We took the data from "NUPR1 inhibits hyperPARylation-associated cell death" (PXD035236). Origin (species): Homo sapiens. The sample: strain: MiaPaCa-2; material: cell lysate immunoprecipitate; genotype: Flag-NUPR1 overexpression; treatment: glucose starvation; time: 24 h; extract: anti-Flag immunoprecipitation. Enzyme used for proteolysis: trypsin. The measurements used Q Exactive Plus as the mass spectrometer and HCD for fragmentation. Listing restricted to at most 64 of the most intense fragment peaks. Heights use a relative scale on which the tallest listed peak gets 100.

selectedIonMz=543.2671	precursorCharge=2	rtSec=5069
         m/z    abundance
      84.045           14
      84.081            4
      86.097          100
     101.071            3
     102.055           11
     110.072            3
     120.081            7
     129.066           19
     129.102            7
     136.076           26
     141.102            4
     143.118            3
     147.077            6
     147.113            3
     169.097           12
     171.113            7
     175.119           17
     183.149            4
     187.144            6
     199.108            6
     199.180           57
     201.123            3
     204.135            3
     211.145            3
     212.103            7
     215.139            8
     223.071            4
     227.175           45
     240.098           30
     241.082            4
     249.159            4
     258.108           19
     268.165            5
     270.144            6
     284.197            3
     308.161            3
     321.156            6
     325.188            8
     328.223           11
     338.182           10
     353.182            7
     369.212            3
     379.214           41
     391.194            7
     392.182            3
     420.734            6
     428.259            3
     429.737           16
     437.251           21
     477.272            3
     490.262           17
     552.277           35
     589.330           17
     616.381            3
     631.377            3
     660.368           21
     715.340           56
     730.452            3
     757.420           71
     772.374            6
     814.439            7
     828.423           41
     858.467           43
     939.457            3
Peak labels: y1+ +R = 175.119, y2+ +Y = 338.182, y3+ +V = 437.251, y4+ +D = 552.277, y5+ +Y = 715.340, y6+ +I = 828.423, b2+ +EQ = 258.108, y2-NH3+ = 321.156, y7-NH3+ = 939.457, b2-H2O+ = 240.098, b2-NH3+ = 241.082, b3-H2O+ = 353.182, a1+ = 102.055, internal IYD = 392.182, imm E-H2O = 84.045, imm L/I = 86.097, imm Q = 101.071, imm Y = 136.076
Proposed peptide: EQIYDVYR
Probability correct: 99%
PTMs: none
Chemical formula: C49H72N12O16
Theoretical neutral mass: 1084.5189 Da
Backbone bonds with an ion: 6 of 7
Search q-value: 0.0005
Protein match: Eukaryotic initiation factor 4A-III (EIF4A3, P38919)
Position in protein: 199-206
Neutral mass: 1084.520 Da
Residues whose order the peaks leave open: E1-Q2